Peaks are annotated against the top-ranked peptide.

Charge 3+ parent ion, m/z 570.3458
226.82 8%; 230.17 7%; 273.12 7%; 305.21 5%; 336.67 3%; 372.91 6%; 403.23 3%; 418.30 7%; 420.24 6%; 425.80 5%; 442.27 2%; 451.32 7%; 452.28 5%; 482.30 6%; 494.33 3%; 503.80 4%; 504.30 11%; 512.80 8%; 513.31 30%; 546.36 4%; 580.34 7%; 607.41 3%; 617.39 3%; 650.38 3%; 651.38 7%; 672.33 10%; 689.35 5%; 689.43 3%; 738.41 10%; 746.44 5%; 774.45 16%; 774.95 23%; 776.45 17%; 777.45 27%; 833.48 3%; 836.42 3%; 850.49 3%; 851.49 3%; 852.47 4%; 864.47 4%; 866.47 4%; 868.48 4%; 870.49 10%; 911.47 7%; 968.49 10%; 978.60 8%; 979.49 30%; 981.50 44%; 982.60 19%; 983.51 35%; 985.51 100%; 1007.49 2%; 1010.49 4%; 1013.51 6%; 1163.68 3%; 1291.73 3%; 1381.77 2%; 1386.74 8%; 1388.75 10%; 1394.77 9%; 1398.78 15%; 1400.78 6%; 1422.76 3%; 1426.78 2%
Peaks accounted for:
482.30 y5^2
1163.68 y7
1291.73 y8
418.30 b1
546.36 b2
617.39 b3
746.44 b4
833.48 y4-17
305.21 whole tag
Match: [TMTpro]-LQAELNK[TMTpro]ER
ID confidence: 90%
Also possible: none in contention
Modified residues: a TMTpro tag on the N-terminus and a TMTpro tag on K7; Theoretical neutral mass: 1708.0129 Da; Precursor error: +1.6 ppm; Backbone bonds with an ion: 4 of 8; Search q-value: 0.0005; From protein: Phospholipase D family protein (Bd1516, Q6MMV7); Protein positions: 63-71; Species: Bdellovibrio bacteriovorus; Precursor neutral mass: 1708.016 Da
Likely interfering peptide: [TMTpro]-FQASLRD (2+, m/z 570.82): y3 403.23, b2 580.34, b3 651.38, b4 738.41, b5 851.49

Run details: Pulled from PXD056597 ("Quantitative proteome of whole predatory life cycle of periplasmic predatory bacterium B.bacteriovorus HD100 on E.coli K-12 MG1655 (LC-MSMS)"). The biological material was derived from Bdellovibrio bacteriovorus HD100. The sample: strain: HD100 and K-12 MG1655; material: cell pellet; genotype: wild type; medium: Ca/HEPES buffer. The protein sample was treated with trypsin for digestion. Source instrument: Orbitrap Fusion Lumos.